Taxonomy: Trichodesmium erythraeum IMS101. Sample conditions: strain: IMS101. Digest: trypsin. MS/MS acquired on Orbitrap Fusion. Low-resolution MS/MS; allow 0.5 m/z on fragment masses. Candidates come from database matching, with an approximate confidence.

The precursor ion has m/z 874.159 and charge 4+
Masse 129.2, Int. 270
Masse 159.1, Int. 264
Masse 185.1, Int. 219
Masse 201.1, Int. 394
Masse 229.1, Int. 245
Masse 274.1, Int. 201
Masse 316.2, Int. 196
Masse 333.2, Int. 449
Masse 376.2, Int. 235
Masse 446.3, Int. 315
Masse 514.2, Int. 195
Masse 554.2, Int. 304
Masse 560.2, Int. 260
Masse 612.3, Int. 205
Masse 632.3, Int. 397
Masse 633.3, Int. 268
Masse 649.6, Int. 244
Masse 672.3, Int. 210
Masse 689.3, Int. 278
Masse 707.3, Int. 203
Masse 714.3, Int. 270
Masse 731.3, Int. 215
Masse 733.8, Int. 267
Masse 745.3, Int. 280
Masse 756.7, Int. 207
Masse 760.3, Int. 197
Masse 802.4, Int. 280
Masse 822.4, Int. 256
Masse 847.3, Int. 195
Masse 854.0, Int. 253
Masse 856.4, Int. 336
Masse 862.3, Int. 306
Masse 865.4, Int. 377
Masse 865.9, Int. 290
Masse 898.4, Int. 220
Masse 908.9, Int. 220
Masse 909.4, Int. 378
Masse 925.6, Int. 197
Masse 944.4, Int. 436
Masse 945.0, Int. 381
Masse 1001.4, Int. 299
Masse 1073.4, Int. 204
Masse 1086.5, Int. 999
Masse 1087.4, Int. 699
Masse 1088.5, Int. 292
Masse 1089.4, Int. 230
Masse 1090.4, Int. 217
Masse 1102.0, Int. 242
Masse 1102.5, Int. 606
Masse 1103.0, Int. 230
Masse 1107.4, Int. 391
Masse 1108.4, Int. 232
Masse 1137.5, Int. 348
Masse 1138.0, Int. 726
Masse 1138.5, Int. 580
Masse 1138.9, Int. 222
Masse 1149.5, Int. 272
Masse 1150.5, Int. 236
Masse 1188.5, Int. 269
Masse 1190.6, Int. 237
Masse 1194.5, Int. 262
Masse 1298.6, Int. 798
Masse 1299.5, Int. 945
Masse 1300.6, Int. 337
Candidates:
1. DLM[+15.9949]TTEASNQIASDLASSSEKPDPDEIGELWK | 99%
PTMs: oxidation on M3 | Molecular formula: C147H233N37O59S | Calculated mass: 3492.6090 Da | Species: Trichodesmium erythraeum
Ions assigned: 333.2: y2, 446.3: y3, 632.3: y5, 745.3: y6, 1086.5: y9, 1298.6: y11, 909.4: y16 2+, 944.4: y17 2+, 1001.4: y18 2+, 1102.0: y20 2+, 1137.5: y21 2+, 1194.5: y22 2+, 229.1: b2, 376.2: b3, 707.3: b6, 1107.4: b10, 856.4: y7-H2O, 560.2: b5-H2O, 689.3: b6-H2O, 760.3: b7-H2O, 847.3: b8-H2O, 201.1: a2, 865.4: b8 or y15 2+, 159.1: imm(W), 1087.4: y9 isotope, 1108.4: b10 isotope